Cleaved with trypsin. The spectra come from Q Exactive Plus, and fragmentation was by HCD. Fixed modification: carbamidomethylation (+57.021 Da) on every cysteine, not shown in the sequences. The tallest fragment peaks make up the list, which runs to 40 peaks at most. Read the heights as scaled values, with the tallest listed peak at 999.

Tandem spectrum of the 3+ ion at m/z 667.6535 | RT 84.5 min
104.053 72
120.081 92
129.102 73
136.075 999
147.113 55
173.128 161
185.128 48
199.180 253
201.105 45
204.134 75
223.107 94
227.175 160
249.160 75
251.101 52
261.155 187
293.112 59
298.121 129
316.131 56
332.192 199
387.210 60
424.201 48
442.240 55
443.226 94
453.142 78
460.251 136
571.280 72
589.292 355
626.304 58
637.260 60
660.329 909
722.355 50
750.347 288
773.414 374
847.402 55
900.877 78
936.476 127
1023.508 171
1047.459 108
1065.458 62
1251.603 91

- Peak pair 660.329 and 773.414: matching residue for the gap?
  A difference of 113.085 is observed; it matches leucine or isoleucine (L/I), residue mass 113.084.

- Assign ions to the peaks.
  y1 +K	147.113
y2 +G	204.134
y3 +G	261.155
y4 +A	332.192
y5 +Q	460.251
y6 +E	589.292
y7 +A	660.329
y8 +L	773.414
y8++	387.210
y9 +Y	936.476
y10 +S	1023.508
y12 +PM	1251.603
y12++	626.304
b2 +LL	227.175
b6	750.347
b7 +P	847.402
y1-H2O	129.102
y5-NH3	443.226
y6-H2O	571.280
b9-H2O	1047.459
a2	199.180
a6	722.355
internal LA	185.128
internal SY-CO	223.107
internal SY	251.101
internal YE	293.112
internal PMS-H2O	298.121
internal PMS	316.131
internal YEC	453.142
imm(M)	104.053
imm(Y)	136.075

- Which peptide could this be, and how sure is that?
  LLYECAPMSYLAEQAGGK
Match confidence: high
Could also be: none in contention

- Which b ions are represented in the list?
  b2, b6 and b7.

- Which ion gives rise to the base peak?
  m/z 136.075: imm(Y), the immonium ion of tyrosine.